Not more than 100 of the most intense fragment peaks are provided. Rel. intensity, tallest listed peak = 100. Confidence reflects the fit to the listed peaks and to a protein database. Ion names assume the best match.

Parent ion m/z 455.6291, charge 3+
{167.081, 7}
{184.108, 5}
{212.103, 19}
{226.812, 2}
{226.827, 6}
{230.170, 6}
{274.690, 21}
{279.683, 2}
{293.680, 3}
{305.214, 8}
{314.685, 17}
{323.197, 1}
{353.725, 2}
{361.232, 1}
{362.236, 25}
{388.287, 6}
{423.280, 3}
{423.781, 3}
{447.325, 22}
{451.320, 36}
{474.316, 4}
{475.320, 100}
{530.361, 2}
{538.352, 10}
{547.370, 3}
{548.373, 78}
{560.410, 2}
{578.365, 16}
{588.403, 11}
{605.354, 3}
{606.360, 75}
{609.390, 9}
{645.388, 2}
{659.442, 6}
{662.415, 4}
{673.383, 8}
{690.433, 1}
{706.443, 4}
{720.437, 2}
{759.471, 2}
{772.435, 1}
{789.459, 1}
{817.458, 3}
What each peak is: 305.214 intact tag, 353.725 y4(2+), 362.236 b1, 447.325 a2, 451.320 y1, 475.320 b2, 538.352 y2, 560.410 a3, 588.403 b3, 609.390 y3, 659.442 b4, 706.443 y4, 759.471 y5-H2O
Potential peptides:
  (+304.21)-GLIAPASK(+304.21) (0.99)
Monoisotopic mass: 1363.8684 Da; Precursor mass error: -2.2 ppm; Bonds covered: 7 of 7; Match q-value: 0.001; Stretches of unproven order: none

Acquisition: The protease here was trypsin. MS/MS acquired on Orbitrap Fusion Lumos.